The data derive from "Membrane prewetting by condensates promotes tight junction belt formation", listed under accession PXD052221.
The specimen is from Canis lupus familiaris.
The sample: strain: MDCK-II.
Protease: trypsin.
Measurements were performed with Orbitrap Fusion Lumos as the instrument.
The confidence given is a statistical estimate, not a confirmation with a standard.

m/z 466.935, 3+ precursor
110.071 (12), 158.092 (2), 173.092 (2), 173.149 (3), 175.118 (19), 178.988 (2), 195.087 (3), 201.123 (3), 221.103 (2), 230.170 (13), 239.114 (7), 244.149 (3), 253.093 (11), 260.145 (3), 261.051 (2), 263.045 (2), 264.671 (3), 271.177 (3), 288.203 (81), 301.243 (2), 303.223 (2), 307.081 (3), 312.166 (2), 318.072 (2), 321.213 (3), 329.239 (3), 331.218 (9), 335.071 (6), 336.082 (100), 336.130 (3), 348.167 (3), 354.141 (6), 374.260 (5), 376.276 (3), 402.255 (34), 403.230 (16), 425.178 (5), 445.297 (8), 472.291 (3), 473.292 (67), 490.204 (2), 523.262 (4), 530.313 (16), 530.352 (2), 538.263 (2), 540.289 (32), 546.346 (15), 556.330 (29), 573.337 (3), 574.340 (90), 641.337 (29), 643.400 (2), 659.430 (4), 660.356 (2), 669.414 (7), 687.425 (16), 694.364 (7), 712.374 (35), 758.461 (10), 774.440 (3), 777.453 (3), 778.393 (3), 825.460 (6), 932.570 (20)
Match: (tmt)-TAATIATHDLR, probability 0.99
PTMs: a TMT 6/10/11-plex tag on the N-terminus
Calculated mass: 1397.7830 Da
Share of listed intensity explained: 74%
Bond coverage: 10 of 10
Order not fixed by the main ion series: none
What each peak is:
mz,ion
110.071,imm(H)
158.092,y1-NH3
173.092,int. AT
175.118,y1
221.103,int. TH-H2O
230.170,tag ion
239.114,int. TH
253.093,int. HD
271.177,y2-NH3
288.203,y2
303.223,a1
312.166,y5-H2O++
331.218,b1
336.130,int. THD-H2O
354.141,int. THD
374.260,a2
402.255,b2
403.230,y3
425.178,int. ATHD
445.297,a3
473.292,b3
523.262,y4-NH3
540.289,y4
546.346,a4
556.330,b4-H2O
574.340,b4
641.337,y5
659.430,a5
669.414,b5-H2O
687.425,b5
694.364,y6-H2O
712.374,y6
758.461,b6
825.460,y7